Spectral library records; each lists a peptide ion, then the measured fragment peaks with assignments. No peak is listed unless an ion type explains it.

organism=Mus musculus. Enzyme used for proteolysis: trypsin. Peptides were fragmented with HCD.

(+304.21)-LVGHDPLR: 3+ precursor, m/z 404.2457
moz = 385.256 h = 999 annotation = y3
moz = 418.299 h = 551 annotation = b1
moz = 574.389 h = 532 annotation = b3
moz = 175.119 h = 386 annotation = y1
moz = 305.215 h = 310 annotation = whole tag
moz = 694.364 h = 187 annotation = y6
moz = 500.283 h = 186 annotation = y4
moz = 390.304 h = 180 annotation = a1
moz = 517.368 h = 179 annotation = b2
moz = 319.175 h = 132 annotation = y5(2+)
moz = 413.741 h = 124 annotation = b5(2+)
moz = 793.432 h = 124 annotation = y7
moz = 253.093 h = 118 annotation = internal-HD
moz = 167.093 h = 87 annotation = internal-GH-28
moz = 368.230 h = 77 annotation = y3-17
moz = 310.115 h = 66 annotation = internal-GHD
moz = 195.088 h = 61 annotation = internal-GH
moz = 356.228 h = 56 annotation = b4(2+)
moz = 347.685 h = 55 annotation = y6(2+)
moz = 637.342 h = 54 annotation = y5
moz = 367.246 h = 49 annotation = y3-18
How sure: 0.99

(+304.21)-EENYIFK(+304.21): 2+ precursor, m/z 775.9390
moz = 953.489 h = 999 annotation = b5
moz = 840.406 h = 984 annotation = b4
moz = 598.388 h = 860 annotation = y2
moz = 451.320 h = 660 annotation = y1
moz = 677.342 h = 527 annotation = b3
moz = 1100.556 h = 493 annotation = b6
moz = 434.257 h = 419 annotation = b1
moz = 711.473 h = 405 annotation = y3
moz = 563.300 h = 396 annotation = b2
moz = 812.412 h = 294 annotation = a4
moz = 1117.623 h = 258 annotation = y6
moz = 988.580 h = 242 annotation = y5
moz = 874.536 h = 236 annotation = y4
moz = 767.426 h = 224 annotation = precursor-17(2+)
moz = 305.214 h = 221 annotation = whole tag
moz = 925.495 h = 153 annotation = a5
moz = 406.262 h = 109 annotation = a1
moz = 120.081 h = 95 annotation = imm(F)
moz = 766.933 h = 94 annotation = precursor-18(2+)
moz = 136.076 h = 85 annotation = imm(Y)
moz = 1072.563 h = 76 annotation = a6
moz = 649.347 h = 72 annotation = a3
moz = 971.556 h = 58 annotation = y5-17
How sure: 0.99

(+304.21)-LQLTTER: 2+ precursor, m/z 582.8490
moz = 175.119 h = 999 annotation = y1
moz = 418.298 h = 378 annotation = b1
moz = 546.357 h = 347 annotation = b2
moz = 659.440 h = 345 annotation = b3
moz = 747.399 h = 312 annotation = y6
moz = 760.490 h = 291 annotation = b4
moz = 990.584 h = 232 annotation = b6
moz = 573.847 h = 220 annotation = precursor-18(2+)
moz = 388.183 h = 144 annotation = y3-17
moz = 158.092 h = 141 annotation = y1-17
moz = 619.341 h = 139 annotation = y5
How sure: 0.99

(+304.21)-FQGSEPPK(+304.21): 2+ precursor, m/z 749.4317
moz = 645.426 h = 999 annotation = y3
moz = 853.438 h = 658 annotation = b5
moz = 452.283 h = 190 annotation = b1
moz = 451.321 h = 178 annotation = y1
moz = 548.374 h = 160 annotation = y2
moz = 580.342 h = 129 annotation = b2
moz = 825.443 h = 124 annotation = a5
moz = 724.396 h = 124 annotation = b4
moz = 918.522 h = 122 annotation = y6
moz = 740.427 h = 77 annotation = precursor-18(2+)
moz = 1046.580 h = 75 annotation = y7
moz = 305.214 h = 72 annotation = whole tag
moz = 424.288 h = 70 annotation = a1
moz = 950.492 h = 64 annotation = b6
moz = 637.363 h = 62 annotation = b3
moz = 835.428 h = 57 annotation = b5-18
moz = 756.458 h = 54 annotation = y4-18
moz = 1029.555 h = 47 annotation = y7-17
moz = 774.469 h = 41 annotation = y4
moz = 861.500 h = 36 annotation = y5
moz = 696.401 h = 31 annotation = a4
moz = 552.348 h = 24 annotation = a2
How sure: 0.99